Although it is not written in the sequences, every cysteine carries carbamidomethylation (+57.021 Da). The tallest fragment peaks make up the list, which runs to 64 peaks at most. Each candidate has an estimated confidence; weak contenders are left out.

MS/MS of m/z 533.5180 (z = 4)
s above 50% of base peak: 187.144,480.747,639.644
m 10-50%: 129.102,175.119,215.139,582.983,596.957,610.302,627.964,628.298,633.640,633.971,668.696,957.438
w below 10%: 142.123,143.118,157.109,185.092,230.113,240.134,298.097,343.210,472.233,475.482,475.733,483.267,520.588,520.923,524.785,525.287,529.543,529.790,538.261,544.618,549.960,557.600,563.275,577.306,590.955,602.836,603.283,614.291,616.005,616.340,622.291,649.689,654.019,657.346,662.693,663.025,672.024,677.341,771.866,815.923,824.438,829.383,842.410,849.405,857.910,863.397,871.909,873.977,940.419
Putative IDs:
1. TIQTQAQREDGHRPNSHR 99%
Modified residues: none
Chemical formula: C85H139N35O30
Monoisotopic mass: 2130.0427 Da
Precursor mass error: +0.1 ppm
Backbone bonds with an ion: 9 of 17
Protein match: RNA polymerase II-associated factor 1 homolog (PAF1, Q8N7H5)
Location: 4-21
Measured neutral mass: 2130.043 Da
Residues the ladder does not order: A6-E9, G11-R13, P14-H17
Ions assigned:
- 187.144: a2
- 639.644: y16^3
- 480.747: y8^2
- 596.957: y15^3
- 175.119: y1
- 610.302: y5
- 215.139: b2
- 563.275: y14^3
- 472.233: y8-17^2
- 771.866: y13-17^2
- 677.341: y17^3
- 520.923: y13^3 iso1
- 520.588: y13^3
- 538.261: y9^2
- 230.113: int(QT)
- 157.109: y1-18

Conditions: The sample was prepared from Homo sapiens. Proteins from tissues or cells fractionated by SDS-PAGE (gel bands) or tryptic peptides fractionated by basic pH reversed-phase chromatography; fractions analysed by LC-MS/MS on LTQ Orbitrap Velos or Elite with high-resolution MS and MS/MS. The sample: clinical group: histologically normal; time: fetal; material: ovary; extract: basic reversed-phase peptide fractionation; method: basic reversed-phase fractionation, LTQ Orbitrap Elite; fraction: 09. Fragmentation type: HCD.